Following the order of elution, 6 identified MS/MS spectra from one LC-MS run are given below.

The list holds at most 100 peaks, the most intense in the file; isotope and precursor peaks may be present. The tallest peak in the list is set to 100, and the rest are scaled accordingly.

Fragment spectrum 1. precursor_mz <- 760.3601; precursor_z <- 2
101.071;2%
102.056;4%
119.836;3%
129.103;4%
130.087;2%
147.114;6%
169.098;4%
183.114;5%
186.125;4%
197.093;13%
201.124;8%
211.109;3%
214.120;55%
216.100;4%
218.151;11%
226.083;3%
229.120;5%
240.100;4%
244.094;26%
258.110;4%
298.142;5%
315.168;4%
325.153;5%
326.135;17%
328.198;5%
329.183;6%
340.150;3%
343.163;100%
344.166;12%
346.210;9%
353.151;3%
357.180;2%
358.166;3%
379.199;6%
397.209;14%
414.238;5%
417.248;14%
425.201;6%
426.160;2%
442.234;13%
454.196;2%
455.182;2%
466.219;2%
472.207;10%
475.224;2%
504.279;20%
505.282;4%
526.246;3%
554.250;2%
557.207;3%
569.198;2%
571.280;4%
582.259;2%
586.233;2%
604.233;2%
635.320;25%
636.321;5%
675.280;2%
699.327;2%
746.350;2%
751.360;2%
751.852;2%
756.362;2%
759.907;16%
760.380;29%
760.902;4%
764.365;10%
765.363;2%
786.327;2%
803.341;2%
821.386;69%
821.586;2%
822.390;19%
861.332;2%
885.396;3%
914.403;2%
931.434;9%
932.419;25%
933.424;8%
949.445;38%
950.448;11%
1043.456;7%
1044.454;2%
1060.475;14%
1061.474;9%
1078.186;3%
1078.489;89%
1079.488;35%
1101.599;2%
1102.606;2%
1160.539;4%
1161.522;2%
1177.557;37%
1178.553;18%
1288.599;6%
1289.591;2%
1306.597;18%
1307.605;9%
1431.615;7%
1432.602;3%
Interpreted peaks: 147.114 (y1 +K) | 218.151 (y2 +A) | 346.210 (y3 +Q) | 417.248 (y4 +A) | 504.279 (y5 +S) | 635.320 (y6 +M) | 764.365 (y7 +E) | 821.386 (y8 +G) | 949.445 (y9 +Q) | 475.224 (y9(2+)) | 1078.489 (y10 +E) | 1177.557 (y11 +V) | 1306.597 (y12 +E) | 214.120 (b2 +VN) | 343.163 (b3 +E) | 442.234 (b4 +V) | 571.280 (b5 +E) | 699.327 (b6 +Q) | 756.362 (b7 +G) | 885.396 (b8 +E) | 129.103 (y1-H2O) | 130.087 (y1-NH3) | 201.124 (y2-NH3) | 328.198 (y3-H2O) | 329.183 (y3-NH3) | 746.350 (y7-H2O) | 931.434 (y9-H2O) | 932.419 (y9-NH3) | 466.219 (y9-H2O(2+)) | 1060.475 (y10-H2O) | 1160.539 (y11-NH3) | 1288.599 (y12-H2O) | 197.093 (b2-NH3) | 325.153 (b3-H2O) | 326.135 (b3-NH3) | 425.201 (b4-NH3) | 554.250 (b5-NH3) | 186.125 (a2) | 315.168 (a3) | 414.238 (a4) | 751.360 (p-H2O(2+)) | 751.852 (p-NH3(2+)) | 211.109 (int. EV-H2O) | 216.100 (int. NE-CO) | 226.083 (int. NE-H2O) | 229.120 (int. EV) | 240.100 (int. EQ-H2O) | 244.094 (int. NE) | 258.110 (int. EQ) | 357.180 (int. VEQ) | 472.207 (int. NEVE) | 101.071 (immonium Q) | 102.056 (immonium E) | 344.166 (b3 iso1) | 505.282 (y5 iso1) | 636.321 (y6 iso1) | 765.363 (y7 iso1) | 822.390 (y8 iso1) | 933.424 (y9-NH3 iso1) | 950.448 (y9 iso1) | 1061.474 (y10-H2O iso1) | 1079.488 (y10 iso1) | 1178.553 (y11 iso1) | 1289.591 (y12-H2O iso1) | 1307.605 (y12 iso1)
Best candidate: VNEVEQGEMSAQAK
Assignment confidence: firm
Share of listed intensity explained: 85%
Observed mass: 1518.706 Da

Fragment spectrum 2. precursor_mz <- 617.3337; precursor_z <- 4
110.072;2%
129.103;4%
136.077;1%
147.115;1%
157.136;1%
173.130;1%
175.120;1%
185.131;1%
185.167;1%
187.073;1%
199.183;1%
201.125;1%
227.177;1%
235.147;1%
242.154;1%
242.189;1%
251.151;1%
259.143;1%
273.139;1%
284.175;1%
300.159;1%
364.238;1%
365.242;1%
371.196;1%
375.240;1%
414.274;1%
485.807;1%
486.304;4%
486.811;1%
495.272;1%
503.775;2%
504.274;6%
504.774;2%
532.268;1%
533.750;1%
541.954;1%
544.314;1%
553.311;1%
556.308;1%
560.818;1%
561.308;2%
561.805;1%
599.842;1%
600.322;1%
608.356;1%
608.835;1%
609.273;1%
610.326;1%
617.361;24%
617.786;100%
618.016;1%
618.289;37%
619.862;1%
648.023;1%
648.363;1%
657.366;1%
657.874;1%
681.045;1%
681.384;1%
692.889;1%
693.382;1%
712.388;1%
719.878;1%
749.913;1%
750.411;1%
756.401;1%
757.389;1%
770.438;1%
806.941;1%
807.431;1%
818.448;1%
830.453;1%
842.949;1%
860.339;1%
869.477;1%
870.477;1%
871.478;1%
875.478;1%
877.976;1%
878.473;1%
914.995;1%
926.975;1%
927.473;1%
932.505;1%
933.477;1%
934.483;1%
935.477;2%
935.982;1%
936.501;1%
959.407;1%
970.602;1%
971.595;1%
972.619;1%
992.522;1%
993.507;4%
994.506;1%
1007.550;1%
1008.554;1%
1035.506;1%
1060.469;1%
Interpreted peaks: 147.115 (y1 +K) | 284.175 (y2 +H) | 757.389 (y6) | 657.366 (y12(2+)) | 692.889 (y13(2+) +A) | 749.913 (y14(2+) +N) | 806.941 (y15(2+) +N) | 877.976 (y17(2+) +AA) | 935.477 (y18(2+) +D) | 185.131 (b2 +LA) | 242.154 (b3 +G) | 371.196 (b4 +E) | 712.388 (b7 +LLD) | 129.103 (y1-H2O) | 619.862 (y11-H2O(2+)) | 926.975 (y18-NH3(2+)) | 157.136 (a2) | 110.072 (immonium H) | 657.874 (y12(2+) iso1) | 750.411 (y14(2+) iso1) | 878.473 (y17(2+) iso1) | 927.473 (y18-NH3(2+) iso1) | 935.982 (y18(2+) iso1)
Best candidate: LAGELLDAANNAGGSVKKKEDTHK
Assignment confidence: good
Share of listed intensity explained: 8%
Observed mass: 2465.306 Da

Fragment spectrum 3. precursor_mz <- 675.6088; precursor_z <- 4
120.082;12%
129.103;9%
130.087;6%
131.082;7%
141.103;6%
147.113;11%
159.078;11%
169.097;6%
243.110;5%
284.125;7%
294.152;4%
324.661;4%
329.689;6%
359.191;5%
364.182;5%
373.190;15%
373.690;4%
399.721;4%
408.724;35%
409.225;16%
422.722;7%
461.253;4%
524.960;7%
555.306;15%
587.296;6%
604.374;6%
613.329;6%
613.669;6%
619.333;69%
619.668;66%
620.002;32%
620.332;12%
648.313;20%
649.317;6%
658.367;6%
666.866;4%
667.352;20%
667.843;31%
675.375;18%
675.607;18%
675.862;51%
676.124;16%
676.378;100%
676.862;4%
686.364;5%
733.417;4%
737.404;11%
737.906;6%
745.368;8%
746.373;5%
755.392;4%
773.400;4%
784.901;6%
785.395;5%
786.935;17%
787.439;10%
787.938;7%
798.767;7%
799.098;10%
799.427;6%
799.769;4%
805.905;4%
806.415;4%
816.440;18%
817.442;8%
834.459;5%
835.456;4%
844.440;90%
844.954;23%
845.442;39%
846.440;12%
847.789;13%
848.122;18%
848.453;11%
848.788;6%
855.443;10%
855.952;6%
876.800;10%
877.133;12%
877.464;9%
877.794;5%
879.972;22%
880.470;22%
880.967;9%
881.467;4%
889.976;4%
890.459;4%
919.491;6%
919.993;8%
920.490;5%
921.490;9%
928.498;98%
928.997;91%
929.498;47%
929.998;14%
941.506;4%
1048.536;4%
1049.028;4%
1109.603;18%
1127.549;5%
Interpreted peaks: 147.113 (y1 +K) | 604.374 (y5) | 733.417 (y6 +E) | 834.459 (y7 +T) | 921.490 (y8 +S) | 461.253 (y8(2+)) | 737.404 (y13(2+)) | 786.935 (y14(2+) +V) | 524.960 (y14(3+)) | 879.972 (y16(2+) +AD) | 928.498 (y17(2+) +P) | 619.333 (y17(3+)) | 798.767 (y22(3+)) | 847.789 (y23(3+) +F) | 876.800 (y24(3+) +S) | 159.078 (b2 +AS) | 648.313 (b6) | 324.661 (b6(2+)) | 745.368 (b7 +P) | 373.190 (b7(2+)) | 844.440 (b8 +V) | 422.722 (b8(2+)) | 941.506 (b9 +P) | 1127.549 (b11 +AD) | 784.901 (b15(2+)) | 889.976 (b17(2+) +PL) | 1048.536 (b20(2+) +STE) | 129.103 (y1-H2O) | 130.087 (y1-NH3) | 816.440 (y7-H2O) | 408.724 (y7-H2O(2+)) | 919.491 (y17-H2O(2+)) | 364.182 (b7-H2O(2+)) | 131.082 (a2) | 675.607 (p(4+)) | 141.103 (int. PA-CO) | 169.097 (int. PA) | 284.125 (int. PAD) | 120.082 (immonium F) | 373.690 (b7(2+) iso1) | 409.225 (y7-H2O(2+) iso1) | 619.668 (y17(3+) iso1) | 620.002 (y17(3+) iso2) | 620.332 (y17(3+) iso3) | 649.317 (b6 iso1) | 675.862 (p(4+) iso1) | 737.906 (y13(2+) iso1) | 746.373 (b7 iso1) | 787.439 (y14(2+) iso1) | 787.938 (y14(2+) iso2) | 799.098 (y22(3+) iso1) | 799.427 (y22(3+) iso2) | 817.442 (y7-H2O iso1) | 835.456 (y7 iso1) | 845.442 (b8 iso1) | 846.440 (b8 iso2) | 848.122 (y23(3+) iso1) | 848.453 (y23(3+) iso2) | 848.788 (y23(3+) iso3) | 877.133 (y24(3+) iso1) | 877.464 (y24(3+) iso2) | 877.794 (y24(3+) iso3) | 880.470 (y16(2+) iso1) | 880.967 (y16(2+) iso2) | 881.467 (y16(2+) iso3) | 919.993 (y17-H2O(2+) iso1) | 920.490 (y17-H2O(2+) iso2) | 928.997 (y17(2+) iso1) | 929.498 (y17(2+) iso2) | 929.998 (y17(2+) iso3)
Best candidate: ASFGREPVPADVGREPLSTEKETVK
Assignment confidence: firm
Share of listed intensity explained: 77%
Observed mass: 2698.406 Da

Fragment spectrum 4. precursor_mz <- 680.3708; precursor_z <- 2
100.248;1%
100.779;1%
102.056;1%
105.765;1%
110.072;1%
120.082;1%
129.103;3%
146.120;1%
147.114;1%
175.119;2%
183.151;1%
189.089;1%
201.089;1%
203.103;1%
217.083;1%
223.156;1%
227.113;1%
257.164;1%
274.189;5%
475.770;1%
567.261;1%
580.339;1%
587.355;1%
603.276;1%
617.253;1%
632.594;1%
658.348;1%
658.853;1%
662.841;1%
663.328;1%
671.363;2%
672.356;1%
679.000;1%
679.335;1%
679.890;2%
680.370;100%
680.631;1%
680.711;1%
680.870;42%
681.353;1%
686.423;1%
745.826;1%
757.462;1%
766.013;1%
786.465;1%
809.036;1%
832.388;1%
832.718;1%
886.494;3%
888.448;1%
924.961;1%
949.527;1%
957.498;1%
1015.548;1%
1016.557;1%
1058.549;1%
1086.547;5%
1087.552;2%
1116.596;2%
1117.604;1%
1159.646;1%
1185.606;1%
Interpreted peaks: 175.119 (y1 +R) | 274.189 (y2 +V) | 587.355 (y5 +LAE) | 686.423 (y6 +V) | 757.462 (y7 +A) | 1015.548 (y9 +EE) | 1116.596 (y10 +T) | 603.276 (b5) | 957.498 (b9) | 1086.547 (b10 +E) | 1185.606 (b11 +V) | 257.164 (y2-NH3) | 227.113 (b2-NH3) | 1058.549 (a10) | 671.363 (p-H2O(2+)) | 680.370 (p(2+)) | 201.089 (int. EA) | 102.056 (immonium E) | 680.870 (p(2+) iso1) | 1016.557 (y9 iso1) | 1087.552 (b10 iso1) | 1117.604 (y10 iso1)
Best candidate: SRTEEAVLAEVR
Assignment confidence: firm
Share of listed intensity explained: 84%
Observed mass: 1358.727 Da

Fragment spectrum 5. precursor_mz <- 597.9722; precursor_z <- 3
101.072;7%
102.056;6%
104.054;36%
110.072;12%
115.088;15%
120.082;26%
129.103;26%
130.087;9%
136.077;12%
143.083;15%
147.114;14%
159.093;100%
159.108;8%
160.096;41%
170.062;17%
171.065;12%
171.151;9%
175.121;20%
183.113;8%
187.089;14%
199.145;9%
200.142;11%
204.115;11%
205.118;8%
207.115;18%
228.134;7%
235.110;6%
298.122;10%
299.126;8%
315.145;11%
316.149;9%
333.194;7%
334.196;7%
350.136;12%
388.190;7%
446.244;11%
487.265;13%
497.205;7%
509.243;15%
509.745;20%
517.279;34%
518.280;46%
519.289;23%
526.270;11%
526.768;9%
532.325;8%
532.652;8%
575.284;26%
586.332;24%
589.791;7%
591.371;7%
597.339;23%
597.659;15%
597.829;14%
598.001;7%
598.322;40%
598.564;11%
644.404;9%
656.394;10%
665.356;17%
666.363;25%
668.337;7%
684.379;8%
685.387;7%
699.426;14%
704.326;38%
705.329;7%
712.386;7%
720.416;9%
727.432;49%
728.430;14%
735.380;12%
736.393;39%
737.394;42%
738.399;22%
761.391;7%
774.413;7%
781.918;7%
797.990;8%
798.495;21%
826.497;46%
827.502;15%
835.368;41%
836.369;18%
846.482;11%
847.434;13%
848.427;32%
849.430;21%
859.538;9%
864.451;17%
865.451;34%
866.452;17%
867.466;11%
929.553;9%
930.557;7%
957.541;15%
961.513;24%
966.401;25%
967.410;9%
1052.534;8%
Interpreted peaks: 175.121 (y1 +R) | 446.244 (y4 +EAA) | 575.284 (y5 +E) | 704.326 (y6 +E) | 835.368 (y7 +M) | 966.401 (y8 +M) | 656.394 (b6) | 727.432 (b7 +A) | 826.497 (b8 +V) | 957.541 (b9 +M) | 929.553 (a9) | 102.056 (immonium E) | 104.054 (immonium M) | 120.082 (immonium F) | 705.329 (y6 iso1) | 728.430 (b7 iso1) | 827.502 (b8 iso1) | 836.369 (y7 iso1) | 930.557 (a9 iso1) | 967.410 (y8 iso1)
Best candidate: AFRPALAVMMEEEAAR
Assignment confidence: firm
Share of listed intensity explained: 25%
Observed mass: 1790.895 Da
Likely interfering peptide: SFDFIVASGPR (2+), giving 235.110 (b2) | 350.136 (b3) | 487.265 (y5) | 497.205 (b4) | 586.332 (y6) | 961.513 (y9)

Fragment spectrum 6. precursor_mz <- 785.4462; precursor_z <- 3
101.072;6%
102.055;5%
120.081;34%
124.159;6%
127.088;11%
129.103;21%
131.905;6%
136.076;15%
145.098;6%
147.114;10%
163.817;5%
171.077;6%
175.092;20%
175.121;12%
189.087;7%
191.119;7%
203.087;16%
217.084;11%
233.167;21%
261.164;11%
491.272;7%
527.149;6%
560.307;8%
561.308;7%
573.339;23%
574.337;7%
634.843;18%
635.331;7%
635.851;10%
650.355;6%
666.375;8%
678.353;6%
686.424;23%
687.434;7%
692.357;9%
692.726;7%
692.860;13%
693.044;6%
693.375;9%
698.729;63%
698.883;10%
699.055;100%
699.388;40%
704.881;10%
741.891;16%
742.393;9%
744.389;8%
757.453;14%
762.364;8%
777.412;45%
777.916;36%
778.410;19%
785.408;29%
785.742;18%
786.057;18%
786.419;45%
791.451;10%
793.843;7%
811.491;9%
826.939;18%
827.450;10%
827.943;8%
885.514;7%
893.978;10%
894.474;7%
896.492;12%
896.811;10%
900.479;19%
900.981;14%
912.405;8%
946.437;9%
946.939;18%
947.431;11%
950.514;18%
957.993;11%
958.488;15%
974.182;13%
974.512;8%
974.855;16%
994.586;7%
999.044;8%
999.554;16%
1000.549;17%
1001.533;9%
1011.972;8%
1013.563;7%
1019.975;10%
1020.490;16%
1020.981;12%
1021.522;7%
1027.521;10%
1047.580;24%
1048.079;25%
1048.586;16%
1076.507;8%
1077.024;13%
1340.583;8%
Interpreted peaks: 175.121 (y1 +R) | 573.339 (y5) | 686.424 (y6 +L) | 757.453 (y7 +A) | 885.514 (y8 +Q) | 1000.549 (y9 +D) | 893.978 (y16(2+)) | 950.514 (y17(2+) +L) | 999.044 (y18(2+) +P) | 666.375 (y18(3+)) | 1047.580 (y19(2+) +P) | 261.164 (b2 +FL) | 741.891 (y13-NH3(2+)) | 233.167 (a2) | 101.072 (immonium Q) | 102.055 (immonium E) | 120.081 (immonium F) | 574.337 (y5 iso1) | 742.393 (y13-NH3(2+) iso1) | 894.474 (y16(2+) iso1) | 999.554 (y18(2+) iso1) | 1048.079 (y19(2+) iso1) | 1048.586 (y19(2+) iso2)
Best candidate: FLPPLTVSKEEIDQALGILDR
Assignment confidence: firm
Share of listed intensity explained: 24%
Observed mass: 2353.317 Da

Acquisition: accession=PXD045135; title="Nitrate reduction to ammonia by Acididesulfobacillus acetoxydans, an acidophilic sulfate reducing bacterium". The sample originates from Acididesulfobacillus acetoxydans. Conditions of this sample: strain: DSM 29876; material: cells; medium: anoxic basal medium with glycerol and yeast extract; time: mid-exponential phase; treatment: nitrate as electron acceptor (20 mM nitrate). Enzymatic digestion was performed using trypsin. Instrument = Orbitrap Exploris 480; fragmentation = HCD.